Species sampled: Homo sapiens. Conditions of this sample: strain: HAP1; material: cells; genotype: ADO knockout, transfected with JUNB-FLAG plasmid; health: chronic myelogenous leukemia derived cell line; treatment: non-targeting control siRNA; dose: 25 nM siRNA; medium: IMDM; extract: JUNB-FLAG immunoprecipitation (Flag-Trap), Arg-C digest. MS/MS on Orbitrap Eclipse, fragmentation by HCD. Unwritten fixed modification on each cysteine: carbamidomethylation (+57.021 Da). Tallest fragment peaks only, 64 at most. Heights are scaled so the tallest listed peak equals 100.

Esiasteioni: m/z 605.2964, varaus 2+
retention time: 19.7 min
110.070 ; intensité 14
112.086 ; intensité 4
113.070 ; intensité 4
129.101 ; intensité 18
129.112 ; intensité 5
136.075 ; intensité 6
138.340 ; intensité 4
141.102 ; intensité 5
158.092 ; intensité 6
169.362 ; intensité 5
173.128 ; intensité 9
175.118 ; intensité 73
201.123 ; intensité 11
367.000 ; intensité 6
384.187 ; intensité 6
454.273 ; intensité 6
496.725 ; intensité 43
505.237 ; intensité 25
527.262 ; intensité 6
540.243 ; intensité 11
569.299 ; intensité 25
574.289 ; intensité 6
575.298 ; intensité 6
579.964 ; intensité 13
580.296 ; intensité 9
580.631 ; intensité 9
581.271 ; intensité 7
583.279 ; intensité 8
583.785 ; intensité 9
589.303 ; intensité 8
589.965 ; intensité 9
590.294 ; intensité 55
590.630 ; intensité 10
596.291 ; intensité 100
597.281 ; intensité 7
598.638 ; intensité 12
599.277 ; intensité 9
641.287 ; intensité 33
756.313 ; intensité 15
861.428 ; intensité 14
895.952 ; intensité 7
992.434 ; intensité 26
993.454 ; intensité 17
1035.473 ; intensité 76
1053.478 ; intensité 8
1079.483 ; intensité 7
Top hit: LSPRDTYSDR (prob. 99%)
Chemical formula: C50H80N16O19; Theoretical neutral mass: 1208.5786 Da; Mass error: -0.3 ppm; Explained intensity: 61%; Cleavages seen: 5 of 9; Order not fixed by the main ion series: L1-S2, P3-R4, Y7-D9
What each peak is:
ion	m/z
prec-H2O²⁺	596.291
b9	1035.473
y1	175.118
y8-NH3²⁺	496.725
y5	641.287
y8-NH3	992.434
y8²⁺	505.237
b5	569.299
y6	756.313
b2	201.123
y4	540.243
a2	173.128
b4	454.273
y1-NH3	158.092
Y immonium	136.075
R immonium	129.112
R-NH3 immonium	112.086